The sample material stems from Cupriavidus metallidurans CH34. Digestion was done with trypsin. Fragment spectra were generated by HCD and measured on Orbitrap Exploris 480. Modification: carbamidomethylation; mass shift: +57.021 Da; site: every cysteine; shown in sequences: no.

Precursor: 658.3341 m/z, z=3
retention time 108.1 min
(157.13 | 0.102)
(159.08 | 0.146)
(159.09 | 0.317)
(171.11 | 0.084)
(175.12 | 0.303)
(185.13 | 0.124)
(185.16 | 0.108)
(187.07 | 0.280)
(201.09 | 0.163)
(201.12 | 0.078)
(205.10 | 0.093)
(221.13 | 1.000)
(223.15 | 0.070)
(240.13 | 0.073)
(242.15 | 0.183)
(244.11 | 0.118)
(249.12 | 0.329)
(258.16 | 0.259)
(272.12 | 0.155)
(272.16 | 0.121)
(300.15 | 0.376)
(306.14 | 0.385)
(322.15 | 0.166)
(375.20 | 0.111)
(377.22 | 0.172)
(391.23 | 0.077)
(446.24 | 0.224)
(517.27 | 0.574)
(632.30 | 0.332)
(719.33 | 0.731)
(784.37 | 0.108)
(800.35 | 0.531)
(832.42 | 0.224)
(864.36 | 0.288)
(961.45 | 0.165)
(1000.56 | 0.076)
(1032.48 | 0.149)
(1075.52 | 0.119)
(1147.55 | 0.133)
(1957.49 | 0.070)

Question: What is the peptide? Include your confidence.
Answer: GELVSAIAAEAELSN(deam)AAAER [confident, 99%]

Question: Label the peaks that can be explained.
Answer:
| m/z | ion |
|---|---|
| 157.13 | int AI-CO |
| 159.08 | a2 |
| 175.12 | y1 |
| 185.13 | int AI |
| 187.07 | b2 |
| 201.09 | int AE |
| 201.12 | int LS |
| 272.12 | int AAE |
| 272.16 | a3 |
| 300.15 | b3 |
| 375.20 | y3 |
| 446.24 | y4 |
| 517.27 | y5 |
| 632.30 | y6 |
| 719.33 | y7 |
| 832.42 | y8 |
| 961.45 | y9 |
| 1032.48 | y10 |

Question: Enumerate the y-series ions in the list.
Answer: y1, y3, y4, y5, y6, y7, y8, y9 and y10.

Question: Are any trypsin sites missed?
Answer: No missed cleavages.

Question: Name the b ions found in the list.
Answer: b2 and b3.